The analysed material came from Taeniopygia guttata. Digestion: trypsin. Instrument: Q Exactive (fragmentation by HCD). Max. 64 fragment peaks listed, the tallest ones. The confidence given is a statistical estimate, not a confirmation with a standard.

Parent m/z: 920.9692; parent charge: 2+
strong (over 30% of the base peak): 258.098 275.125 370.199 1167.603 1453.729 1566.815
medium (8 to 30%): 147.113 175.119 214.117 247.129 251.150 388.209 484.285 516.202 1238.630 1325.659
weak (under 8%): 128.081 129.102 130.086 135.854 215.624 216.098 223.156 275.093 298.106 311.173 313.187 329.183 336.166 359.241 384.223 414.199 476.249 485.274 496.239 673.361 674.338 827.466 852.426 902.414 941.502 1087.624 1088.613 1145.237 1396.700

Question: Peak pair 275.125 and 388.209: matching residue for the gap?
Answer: For a gap of 113.084, the match is leucine or isoleucine (L/I), with residue mass 113.084.

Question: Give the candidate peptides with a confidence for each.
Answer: HHLGASAPENPEIEALR (prob. 99%)

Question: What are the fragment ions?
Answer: 175.119 [y(1)], 216.098 [int(GAS)], 223.156 [int(HL-CO)], 247.129 [a(2)], 251.150 [int(HL)], 275.125 [b(2)], 329.183 [int(LGAS)], 359.241 [y(3)], 370.199 [b(3)-H2O], 388.209 [b(3)], 674.338 [b(7)], 827.466 [y(7)], 852.426 [y(16)++], 941.502 [y(8)], 1167.603 [y(10)], 1238.630 [y(11)], 1325.659 [y(12)], 1396.700 [y(13)], 1453.729 [y(14)], 1566.815 [y(15)]

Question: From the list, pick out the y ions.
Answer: y1, y3, y7, y8, y10, y11, y12, y13, y14, y15 and y16.